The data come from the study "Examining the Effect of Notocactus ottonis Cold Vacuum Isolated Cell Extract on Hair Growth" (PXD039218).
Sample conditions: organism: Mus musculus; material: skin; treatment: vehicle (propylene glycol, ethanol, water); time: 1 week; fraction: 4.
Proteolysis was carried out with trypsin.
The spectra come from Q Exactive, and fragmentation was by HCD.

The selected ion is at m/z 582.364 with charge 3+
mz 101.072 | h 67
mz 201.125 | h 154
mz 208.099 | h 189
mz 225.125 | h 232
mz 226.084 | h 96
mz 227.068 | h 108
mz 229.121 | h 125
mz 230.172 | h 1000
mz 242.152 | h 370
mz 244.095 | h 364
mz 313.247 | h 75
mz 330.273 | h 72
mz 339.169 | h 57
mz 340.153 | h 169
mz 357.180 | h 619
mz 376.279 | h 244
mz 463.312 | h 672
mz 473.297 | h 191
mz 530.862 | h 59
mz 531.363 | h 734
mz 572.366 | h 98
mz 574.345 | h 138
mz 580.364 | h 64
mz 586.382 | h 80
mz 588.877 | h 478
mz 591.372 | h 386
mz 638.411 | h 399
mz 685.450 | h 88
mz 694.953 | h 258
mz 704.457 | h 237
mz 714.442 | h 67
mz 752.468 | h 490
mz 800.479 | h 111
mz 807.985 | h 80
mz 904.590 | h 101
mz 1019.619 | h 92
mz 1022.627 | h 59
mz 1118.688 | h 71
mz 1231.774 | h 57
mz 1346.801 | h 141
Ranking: {"LQDLVDK(+229.16)LQSK(+229.16)": 0.99}
Chemical formula: C72[13C]8H139N17[15N]2O23
Calculated mass: 1744.0500 Da
Intensity explained: 86%
Bonds covered: 9 of 10
Protein: Myosin-1 (Myh1, Q5SX40)
Observed mass: 1744.070 Da
Residues whose order the peaks leave open: L1-Q2
Assigned peaks: 230.172 [whole tag]; 531.363 [y5++]; 463.312 [y2]; 357.180 [b3]; 752.468 [y9++]; 588.877 [y6++]; 638.411 [y7++]; 591.372 [y3]; 242.152 [b2]; 244.095 [int(QD)]; 694.953 [y8++]; 376.279 [y1]; 704.457 [y4]; 225.125 [b2-NH3]; 473.297 [int(DK(+229.16))]; 340.153 [b3-NH3]; 201.125 [int(DL-CO)]; 574.345 [y3-NH3]; 229.121 [int(DL)]; 572.366 [int(VDK(+229.16))]; 685.450 [int(LVDK(+229.16))]; 807.985 [y10-NH3++]; 586.382 [int(DK(+229.16)L)]; 101.072 [imm. Q]; 714.442 [int(DK(+229.16)LQ)]; 580.364 [y6-NH3++]; 339.169 [b3-H2O]